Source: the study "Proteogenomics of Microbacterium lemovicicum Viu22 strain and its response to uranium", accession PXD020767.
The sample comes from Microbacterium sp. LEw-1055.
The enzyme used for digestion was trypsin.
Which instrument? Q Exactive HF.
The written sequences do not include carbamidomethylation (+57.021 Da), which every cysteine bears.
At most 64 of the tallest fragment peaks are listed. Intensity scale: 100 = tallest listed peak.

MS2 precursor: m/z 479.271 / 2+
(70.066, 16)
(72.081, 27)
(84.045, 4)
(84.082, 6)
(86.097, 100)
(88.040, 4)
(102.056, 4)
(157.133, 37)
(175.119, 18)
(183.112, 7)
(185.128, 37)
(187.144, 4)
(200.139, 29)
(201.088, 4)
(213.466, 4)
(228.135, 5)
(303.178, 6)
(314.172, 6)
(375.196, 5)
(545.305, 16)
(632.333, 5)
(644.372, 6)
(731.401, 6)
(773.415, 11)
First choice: LAEVGLAER
Conf.: firm
Modified residues: none
Elemental formula: C41H72N12O14
Calculated monoisotopic mass: 956.5291 Da
Share of listed intensity explained: 75%
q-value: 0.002
Assignments:
(70.066, 16) ?
(72.081, 27) immonium V
(84.045, 4) immonium E-H2O
(84.082, 6) ?
(86.097, 100) immonium L/I
(88.040, 4) ?
(102.056, 4) immonium E
(157.133, 37) a2+
(175.119, 18) y1+
(183.112, 7) ?
(185.128, 37) b2+
(187.144, 4) ?
(200.139, 29) ?
(201.088, 4) AE internal
(213.466, 4) ?
(228.135, 5) ?
(303.178, 6) ?
(314.172, 6) b3+
(375.196, 5) y3+
(545.305, 16) y5+
(632.333, 5) ?
(644.372, 6) y6+
(731.401, 6) ?
(773.415, 11) y7+